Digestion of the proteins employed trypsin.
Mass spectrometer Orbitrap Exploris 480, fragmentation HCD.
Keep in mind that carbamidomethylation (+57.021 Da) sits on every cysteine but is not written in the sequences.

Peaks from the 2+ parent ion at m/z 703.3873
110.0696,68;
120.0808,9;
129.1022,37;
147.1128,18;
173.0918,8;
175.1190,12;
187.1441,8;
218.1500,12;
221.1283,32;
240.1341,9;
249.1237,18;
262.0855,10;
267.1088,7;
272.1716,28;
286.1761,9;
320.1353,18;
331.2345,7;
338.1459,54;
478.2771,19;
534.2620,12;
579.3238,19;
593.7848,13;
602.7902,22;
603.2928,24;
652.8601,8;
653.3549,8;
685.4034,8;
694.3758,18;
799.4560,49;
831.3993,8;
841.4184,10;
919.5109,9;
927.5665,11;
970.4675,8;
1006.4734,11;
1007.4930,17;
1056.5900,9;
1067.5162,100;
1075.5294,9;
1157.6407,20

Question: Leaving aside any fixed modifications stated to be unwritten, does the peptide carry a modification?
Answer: None to report.

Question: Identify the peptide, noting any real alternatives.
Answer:
#1 TFTEKPELELAK - very likely, 90%

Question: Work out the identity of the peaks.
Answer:
- immonium F, 120.08
- y1-H2O, 129.10
- y1, 147.11
- y2, 218.15
- a2, 221.13
- b2, 249.12
- y3, 331.23
- y10^2, 579.32
- y11^2, 652.86
- int. PELELA, 653.35
- precursor-H2O^2, 694.38
- y7, 799.46
- y9, 1056.59
- b9, 1075.53
- y10, 1157.64
Likely interfering peptide: AEHPETFDGFVR (2+, m/z 702.83): y1 175.12, b3 338.15, y4 478.28, y7 841.42, y8 970.47, y9 1067.52